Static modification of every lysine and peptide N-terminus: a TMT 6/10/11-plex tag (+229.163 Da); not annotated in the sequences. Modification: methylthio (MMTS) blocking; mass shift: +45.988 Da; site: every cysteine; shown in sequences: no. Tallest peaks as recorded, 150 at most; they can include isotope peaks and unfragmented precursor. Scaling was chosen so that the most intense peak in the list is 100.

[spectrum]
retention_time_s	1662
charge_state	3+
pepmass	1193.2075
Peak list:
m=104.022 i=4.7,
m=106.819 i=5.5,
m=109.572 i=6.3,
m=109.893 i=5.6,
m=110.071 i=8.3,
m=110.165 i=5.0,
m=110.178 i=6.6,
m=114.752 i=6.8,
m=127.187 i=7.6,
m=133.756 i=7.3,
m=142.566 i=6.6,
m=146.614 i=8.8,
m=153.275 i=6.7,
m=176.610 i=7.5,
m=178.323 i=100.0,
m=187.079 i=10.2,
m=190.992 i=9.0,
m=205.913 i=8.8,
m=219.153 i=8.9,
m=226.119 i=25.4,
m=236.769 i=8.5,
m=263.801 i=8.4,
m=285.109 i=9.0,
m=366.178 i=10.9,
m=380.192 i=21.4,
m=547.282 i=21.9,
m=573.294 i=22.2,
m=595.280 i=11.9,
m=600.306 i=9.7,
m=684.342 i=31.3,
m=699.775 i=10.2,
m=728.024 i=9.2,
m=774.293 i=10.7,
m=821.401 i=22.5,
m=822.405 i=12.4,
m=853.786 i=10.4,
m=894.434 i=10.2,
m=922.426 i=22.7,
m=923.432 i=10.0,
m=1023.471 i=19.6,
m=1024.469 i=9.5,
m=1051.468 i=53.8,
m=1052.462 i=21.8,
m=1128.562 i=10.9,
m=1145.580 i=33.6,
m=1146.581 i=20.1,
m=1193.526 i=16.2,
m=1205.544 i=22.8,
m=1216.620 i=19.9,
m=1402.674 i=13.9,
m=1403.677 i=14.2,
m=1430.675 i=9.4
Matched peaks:
- y5, 547.282
- y6, 684.342
- y7, 821.401
- y10, 1145.580
- y10(2+), 573.294
- y11, 1216.620
- y13, 1402.674
- b5, 922.426
- b6, 1051.468
- b8, 1205.544
- y10-NH3, 1128.562
- y11-NH3(2+), 600.306
- a5, 894.434
- a6, 1023.471
- internal PQ, 226.119
- internal PGPQ, 380.192
- imm(H), 110.071
- y7 isotope, 822.405
- b5 isotope, 923.432
- a6 isotope, 1024.469
- y10 isotope, 1146.581
- y13 isotope, 1403.677
Peptide: ERPT(ph)EEPGPQEEEGETAGEAPQVHHAATER, good, 90%
PTMs: phosphorylation on T4
Chemical formula: C142[13C]4H227N43[15N]O59P
Monoisotopic mass: 3576.5957 Da
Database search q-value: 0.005
Source protein: Spectrin beta chain, erythrocytic (Sptb, P15508)
Species: Mus musculus
Peptide ends: one end was not made by the enzyme

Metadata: Biological source: Mus musculus. Sample conditions: strain: C57BL/6J; material: quadriceps muscle; extract: TiO2 phosphopeptide enrichment (acetyl-lysine flow-through); sex: female; mixed groups: young, aged, aged + Corylin, pooled reference. Protease: trypsin. Measurements were performed with Orbitrap Fusion Lumos as the instrument.